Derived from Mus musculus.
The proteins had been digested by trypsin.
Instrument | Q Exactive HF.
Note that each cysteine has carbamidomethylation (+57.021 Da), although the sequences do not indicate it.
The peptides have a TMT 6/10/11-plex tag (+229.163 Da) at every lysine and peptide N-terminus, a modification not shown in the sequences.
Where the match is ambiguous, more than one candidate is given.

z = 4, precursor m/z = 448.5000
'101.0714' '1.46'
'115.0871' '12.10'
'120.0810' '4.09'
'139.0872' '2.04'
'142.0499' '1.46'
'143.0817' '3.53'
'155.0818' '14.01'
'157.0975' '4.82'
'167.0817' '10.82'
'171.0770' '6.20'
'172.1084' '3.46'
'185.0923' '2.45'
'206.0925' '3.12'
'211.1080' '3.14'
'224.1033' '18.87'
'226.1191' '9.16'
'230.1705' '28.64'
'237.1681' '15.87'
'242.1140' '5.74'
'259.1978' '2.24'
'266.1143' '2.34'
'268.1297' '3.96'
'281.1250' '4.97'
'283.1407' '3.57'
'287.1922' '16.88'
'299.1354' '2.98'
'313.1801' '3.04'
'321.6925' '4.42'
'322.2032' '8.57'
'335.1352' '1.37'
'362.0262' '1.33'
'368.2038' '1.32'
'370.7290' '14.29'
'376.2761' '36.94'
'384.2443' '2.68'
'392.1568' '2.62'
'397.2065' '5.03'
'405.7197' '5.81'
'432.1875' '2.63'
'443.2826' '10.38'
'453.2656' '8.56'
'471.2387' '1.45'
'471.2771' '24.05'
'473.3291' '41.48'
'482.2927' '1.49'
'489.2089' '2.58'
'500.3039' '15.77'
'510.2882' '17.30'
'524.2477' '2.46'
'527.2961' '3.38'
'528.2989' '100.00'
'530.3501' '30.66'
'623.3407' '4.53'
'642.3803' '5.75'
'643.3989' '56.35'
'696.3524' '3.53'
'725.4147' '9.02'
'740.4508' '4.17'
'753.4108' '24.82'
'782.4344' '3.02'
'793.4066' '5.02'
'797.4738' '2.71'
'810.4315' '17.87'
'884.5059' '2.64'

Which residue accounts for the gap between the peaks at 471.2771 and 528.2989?
The separation is 57.0218, consistent with glycine (G) at residue mass 57.0215.

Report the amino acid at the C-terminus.
K (lysine).

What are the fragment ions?
  376.2761 y1 +K
  473.3291 y2 +P
  237.1681 y2(2+)
  530.3501 y3 +G
  643.3989 y4 +P[+15.9949]
  322.2032 y4(2+)
  740.4508 y5 +P
  370.7290 y5(2+)
  797.4738 y6 +G
  884.5059 y7 +S
  287.1922 b1 +G
  384.2443 b2 +P
  471.2771 b3 +S
  528.2989 b4 +G
  753.4108 b6 +PQ
  810.4315 b7 +G
  623.3407 y11-18(2+)
  453.2656 b3-18
  510.2882 b4-18
  793.4066 b7-17
  259.1978 a1
  443.2826 a3
  500.3039 a4
  725.4147 a6
  782.4344 a7
  143.0817 internal P[+15.9949]G-28
  155.0818 internal GP
  157.0975 internal PS-28
  167.0817 internal PS-18
  171.0770 internal P[+15.9949]G
  185.0923 internal PS
  211.1080 internal PP[+15.9949]
  224.1033 internal PSG-18
  226.1191 internal PQ
  242.1140 internal PSG
  268.1297 internal GPP[+15.9949]
  283.1407 internal GPQ
  299.1354 internal GPSG
  524.2477 internal PSGPQG
  101.0714 immonium Q
  230.1705 whole tag

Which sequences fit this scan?
GPSGPQGPSGPP[+15.9949]GPK, probability 90%

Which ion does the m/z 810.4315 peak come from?
That peak, m/z 810.4315, is b7: the first 7 residues (GPSGPQG), charge 1+.

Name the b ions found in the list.
b1, b2, b3, b4, b6 and b7.

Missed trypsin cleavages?
There are none.

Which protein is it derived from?
Collagen alpha-1(I) chain (Col1a1, P11087), residues 405 to 419.